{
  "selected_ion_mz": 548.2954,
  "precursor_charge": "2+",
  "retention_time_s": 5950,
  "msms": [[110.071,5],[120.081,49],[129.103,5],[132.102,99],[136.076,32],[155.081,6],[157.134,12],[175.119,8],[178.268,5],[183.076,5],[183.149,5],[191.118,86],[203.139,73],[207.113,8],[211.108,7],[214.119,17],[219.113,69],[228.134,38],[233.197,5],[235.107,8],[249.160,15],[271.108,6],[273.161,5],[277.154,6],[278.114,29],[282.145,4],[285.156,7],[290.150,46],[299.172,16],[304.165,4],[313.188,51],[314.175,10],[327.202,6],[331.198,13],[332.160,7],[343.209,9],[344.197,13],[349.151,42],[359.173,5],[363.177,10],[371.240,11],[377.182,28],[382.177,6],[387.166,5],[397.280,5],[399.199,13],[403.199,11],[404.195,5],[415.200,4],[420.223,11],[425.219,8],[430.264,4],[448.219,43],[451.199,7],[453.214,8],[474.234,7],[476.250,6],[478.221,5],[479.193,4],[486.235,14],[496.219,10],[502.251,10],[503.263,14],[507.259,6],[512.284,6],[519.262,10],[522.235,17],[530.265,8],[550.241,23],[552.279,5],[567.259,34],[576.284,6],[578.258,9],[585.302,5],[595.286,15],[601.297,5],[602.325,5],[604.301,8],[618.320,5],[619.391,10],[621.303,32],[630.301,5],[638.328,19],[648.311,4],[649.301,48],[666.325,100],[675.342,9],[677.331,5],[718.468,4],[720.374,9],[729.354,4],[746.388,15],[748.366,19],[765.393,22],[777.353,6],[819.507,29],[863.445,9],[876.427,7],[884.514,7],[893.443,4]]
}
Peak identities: 132.102 = y_1 | 203.139 = y_2 | 331.198 = y_3 | 430.264 = y_4 | 219.113 = b_2 | 290.150 = b_3 | 453.214 = b_4 | 567.259 = b_5 | 666.325 = b_6 | 765.393 = b_7 | 893.443 = b_8 | 313.188 = y_3-H2O | 314.175 = y_3-NH3 | 648.311 = b_6-H2O | 649.301 = b_6-NH3 | 748.366 = b_7-NH3 | 876.427 = b_8-NH3 | 191.118 = a_2 | 425.219 = a_4 | 638.328 = a_6 | 207.113 = internal AY-CO | 214.119 = internal NV | 228.134 = internal VQ | 235.107 = internal AY | 278.114 = internal YN | 299.172 = internal VQA | 327.202 = internal VVQ | 349.151 = internal AYN | 377.182 = internal YNV | 382.177 = internal FAY | 448.219 = internal AYNV | 476.250 = internal YNVV | 496.219 = internal FAYN | 120.081 = imm F | 136.076 = imm Y
Ranking:
#1 AFAYNVVQAL (99%)
Modified residues: none | Mass error: +0.2 ppm | Share of listed intensity explained: 66% | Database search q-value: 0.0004 | Protein match: Cytosol aminopeptidase (g.22067, A0A1B6F8M8) | Precursor neutral mass: 1094.576 Da

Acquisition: For digestion, trypsin was used. Mass spectrometer used: Orbitrap Fusion Lumos.